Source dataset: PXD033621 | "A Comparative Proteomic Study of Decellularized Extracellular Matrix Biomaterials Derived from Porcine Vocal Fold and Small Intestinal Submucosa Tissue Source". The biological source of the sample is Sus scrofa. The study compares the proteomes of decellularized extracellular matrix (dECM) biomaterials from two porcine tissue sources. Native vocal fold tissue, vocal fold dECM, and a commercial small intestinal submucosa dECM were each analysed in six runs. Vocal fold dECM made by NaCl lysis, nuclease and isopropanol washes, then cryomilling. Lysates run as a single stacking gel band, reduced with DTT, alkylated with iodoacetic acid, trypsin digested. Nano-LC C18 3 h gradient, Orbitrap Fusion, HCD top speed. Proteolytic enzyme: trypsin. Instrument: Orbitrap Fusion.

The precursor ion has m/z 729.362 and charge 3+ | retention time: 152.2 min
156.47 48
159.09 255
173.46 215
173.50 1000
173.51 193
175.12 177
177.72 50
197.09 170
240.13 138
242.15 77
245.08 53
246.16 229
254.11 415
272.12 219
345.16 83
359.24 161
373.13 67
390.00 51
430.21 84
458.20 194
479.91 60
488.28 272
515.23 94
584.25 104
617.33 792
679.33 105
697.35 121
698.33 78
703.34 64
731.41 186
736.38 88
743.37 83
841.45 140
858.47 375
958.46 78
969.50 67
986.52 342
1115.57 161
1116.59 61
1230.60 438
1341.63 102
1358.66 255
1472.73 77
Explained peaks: W immonium = 159.09 | y1 = 175.12 | b2-H2O = 197.09 | LQ internal = 242.15 | DE internal = 245.08 | y2 = 246.16 | b3-H2O = 254.11 | b3 = 272.12 | TGW internal = 345.16 | y3 = 359.24 | QDE internal = 373.13 | a4 = 430.21 | b4 = 458.20 | y4 = 488.28 | b5 = 515.23 | y5 = 617.33 | y7-NH3 = 841.45 | y7 = 858.47 | y8-NH3 = 969.50 | y8 = 986.52 | y9 = 1115.57 | y10 = 1230.60 | y11-NH3 = 1341.63 | y11 = 1358.66
Plausible peptides: {"(+42.01)-ATGWGSLLQDEQQLEELAR": 0.99}
Modifications: acetylation on the N-terminus | Chemical formula: C94H148N26O34 | Share of listed intensity explained: 65%